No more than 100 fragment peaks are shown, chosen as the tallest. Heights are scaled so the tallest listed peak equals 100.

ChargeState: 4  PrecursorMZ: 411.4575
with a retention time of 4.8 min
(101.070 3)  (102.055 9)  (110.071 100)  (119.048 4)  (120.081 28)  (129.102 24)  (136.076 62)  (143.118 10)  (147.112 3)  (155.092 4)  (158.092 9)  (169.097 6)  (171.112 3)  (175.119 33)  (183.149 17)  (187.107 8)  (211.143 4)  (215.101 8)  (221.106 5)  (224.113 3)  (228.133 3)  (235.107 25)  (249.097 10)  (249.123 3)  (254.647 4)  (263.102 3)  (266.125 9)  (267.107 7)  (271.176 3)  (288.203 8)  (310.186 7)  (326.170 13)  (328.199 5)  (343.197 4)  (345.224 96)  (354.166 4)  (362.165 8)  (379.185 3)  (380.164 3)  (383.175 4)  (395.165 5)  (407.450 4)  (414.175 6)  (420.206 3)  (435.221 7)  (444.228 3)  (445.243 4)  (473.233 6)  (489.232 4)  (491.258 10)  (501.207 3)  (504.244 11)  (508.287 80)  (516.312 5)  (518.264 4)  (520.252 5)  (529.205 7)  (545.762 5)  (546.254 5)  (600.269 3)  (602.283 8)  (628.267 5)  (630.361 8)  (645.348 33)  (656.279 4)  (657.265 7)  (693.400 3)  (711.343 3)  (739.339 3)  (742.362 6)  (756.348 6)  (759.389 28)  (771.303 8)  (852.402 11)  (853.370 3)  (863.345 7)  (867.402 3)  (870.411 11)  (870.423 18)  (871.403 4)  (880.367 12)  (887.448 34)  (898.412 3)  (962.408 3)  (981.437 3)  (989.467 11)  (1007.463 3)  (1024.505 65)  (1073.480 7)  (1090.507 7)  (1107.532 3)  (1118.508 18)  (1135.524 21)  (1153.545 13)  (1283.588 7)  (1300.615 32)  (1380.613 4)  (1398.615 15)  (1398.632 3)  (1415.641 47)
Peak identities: 175.119 = y1 +R, 288.203 = y2 +I, 345.224 = y3 +G, 508.287 = y4 +Y, 254.647 = y4++, 645.348 = y5 +H, 759.389 = y6 +N, 887.448 = y7 +Q, 444.228 = y7++, 1024.505 = y8 +H, 1153.545 = y9 +E, 1300.615 = y10 +F, 1415.641 = y11 +D, 343.197 = b3 +KVD, 1135.524 = b9, 158.092 = y1-NH3, 271.176 = y2-NH3, 328.199 = y3-NH3, 491.258 = y4-NH3, 742.362 = y6-NH3, 870.423 = y7-NH3, 504.244 = y8-NH3++, 1283.588 = y10-NH3, 1398.615 = y11-NH3, 211.143 = b2-NH3, 326.170 = b3-NH3, 473.233 = b4-NH3, 602.283 = b5-NH3, 739.339 = b6-NH3, 867.402 = b7-NH3, 981.437 = b8-NH3, 1118.508 = b9-NH3, 1107.532 = a9, 143.118 = GI-CO internal, 171.112 = GI internal, 187.107 = VD-CO internal, 215.101 = VD internal, 235.107 = DF-CO internal, 249.097 = EH-H2O internal, 263.102 = DF internal, 266.125 = HQ internal, 267.107 = EH internal, 380.164 = HQN internal, 395.165 = EHQ internal, 414.175 = FEH internal, 529.205 = DFEH internal, 101.070 = imm. Q, 102.055 = imm. E, 110.071 = imm. H, 120.081 = imm. F, 136.076 = imm. Y
Suggested sequence: KVDFEHQNHYGIR
Chance of being right: 99%
Lower-ranked matches: none close
Modified residues: none
Elemental formula: C73H107N23O21
Calculated mass: 1641.8012 Da
Mass error: -0.2 ppm
Backbone bonds with an ion: 11 of 12
Observed mass: 1641.801 Da
Order not fixed by the main ion series: K1-V2

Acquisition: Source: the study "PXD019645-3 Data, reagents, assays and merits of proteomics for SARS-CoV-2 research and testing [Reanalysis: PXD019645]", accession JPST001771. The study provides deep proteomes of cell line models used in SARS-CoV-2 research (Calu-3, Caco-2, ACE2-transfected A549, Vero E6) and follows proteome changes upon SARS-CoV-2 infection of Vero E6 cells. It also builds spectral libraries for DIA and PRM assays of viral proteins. Recorded for this sample: material: cells. Digestion was done with trypsin. Tandem mass spectra were obtained on Orbitrap Fusion Lumos.